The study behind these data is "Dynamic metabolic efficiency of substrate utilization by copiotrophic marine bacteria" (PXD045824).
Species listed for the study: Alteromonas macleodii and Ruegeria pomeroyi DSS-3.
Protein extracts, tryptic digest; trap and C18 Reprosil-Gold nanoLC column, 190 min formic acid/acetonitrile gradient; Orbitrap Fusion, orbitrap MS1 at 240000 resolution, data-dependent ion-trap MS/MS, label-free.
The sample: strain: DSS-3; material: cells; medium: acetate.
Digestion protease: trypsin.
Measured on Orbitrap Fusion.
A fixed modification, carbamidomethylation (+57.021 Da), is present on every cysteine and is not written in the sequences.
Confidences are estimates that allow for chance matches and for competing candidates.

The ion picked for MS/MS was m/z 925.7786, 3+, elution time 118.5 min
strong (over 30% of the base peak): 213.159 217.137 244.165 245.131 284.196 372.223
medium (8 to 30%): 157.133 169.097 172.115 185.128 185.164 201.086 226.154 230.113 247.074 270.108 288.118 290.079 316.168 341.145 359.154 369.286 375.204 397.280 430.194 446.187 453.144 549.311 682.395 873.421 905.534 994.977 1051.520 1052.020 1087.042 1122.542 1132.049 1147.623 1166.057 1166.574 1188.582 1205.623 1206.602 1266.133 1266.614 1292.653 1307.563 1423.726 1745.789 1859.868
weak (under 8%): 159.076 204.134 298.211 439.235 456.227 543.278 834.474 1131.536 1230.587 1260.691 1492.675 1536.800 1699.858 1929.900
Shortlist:
#1 MLAESAAICEYIEETRPEPPLMPK: 0.90
Modified residues: only the fixed ones; Formula: C121H195N29O39S3; Theoretical neutral mass: 2774.3329 Da; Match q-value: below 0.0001; From protein: Glutathione S-transferase family protein (SPO3764, Q5LLZ9); Observed mass: 2774.314 Da; Stretches of unproven order: M1-L2, C9-E10, E13-E18, P19-L21, P23-K24
Explained peaks: 244.165 y2, 375.204 y3, 682.395 y6, 1423.726 y12, 1536.800 y13, 1699.858 y14, 994.977 y16++, 1051.520 y17++, 1087.042 y18++, 1122.542 y19++, 1166.057 y20++, 1230.587 y21++, 1266.133 y22++, 245.131 b2, 316.168 b3, 1266.614 b22++, 226.154 y2-H2O, 1147.623 y10-H2O, 217.137 a2, 157.133 LA-CO internal, 159.076 SA internal, 185.128 LA internal, 201.086 AE internal, 230.113 SAA internal, 270.108 AES-H2O internal, 288.118 AES internal, 290.079 CE internal, 359.154 AESA internal, 439.235 PPLM internal, 453.144 CEY internal, 1052.020 y17++ iso1
Likely also present: VLAILGDMVTTDHISPAGSFATTTPAGK [z=3] - 204.134 y2, 213.159 b2, 284.196 b3, 372.223 y4, 397.280 b4, 1292.653 y14